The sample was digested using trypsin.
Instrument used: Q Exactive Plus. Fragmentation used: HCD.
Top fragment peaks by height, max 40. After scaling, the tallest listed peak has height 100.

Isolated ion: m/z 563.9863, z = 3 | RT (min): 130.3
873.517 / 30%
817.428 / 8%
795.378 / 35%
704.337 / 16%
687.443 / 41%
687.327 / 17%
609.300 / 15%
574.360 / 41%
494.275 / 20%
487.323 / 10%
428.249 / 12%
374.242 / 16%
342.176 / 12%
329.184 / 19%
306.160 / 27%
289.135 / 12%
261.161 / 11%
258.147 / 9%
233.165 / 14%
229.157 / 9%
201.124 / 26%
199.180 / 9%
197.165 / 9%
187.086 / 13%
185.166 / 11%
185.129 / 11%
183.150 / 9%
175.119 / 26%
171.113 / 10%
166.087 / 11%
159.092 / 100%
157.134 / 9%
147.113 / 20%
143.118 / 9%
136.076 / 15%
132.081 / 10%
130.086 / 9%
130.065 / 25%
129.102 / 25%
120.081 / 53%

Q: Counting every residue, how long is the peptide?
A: It has 15 residues.

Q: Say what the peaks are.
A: Imm-W at 159.092, Imm-F at 120.081, y6 at 574.360, y7 at 687.443, y8 at 873.517, internal-IS at 201.124, y1-H2O at 129.102, y1 at 147.113, internal-SLGA at 329.184, b6 at 704.337, y4 at 374.242, a2 at 233.165, internal-NNL at 342.176, b2 at 261.161, internal-LG at 171.113, y5 at 487.323, internal-LG-CO at 143.118, y1-NH3 at 130.086, internal-SLG at 258.147, y2-NH3 at 229.157, b7 at 817.428

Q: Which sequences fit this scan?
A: IFNTNNLWISLGAVK, near certain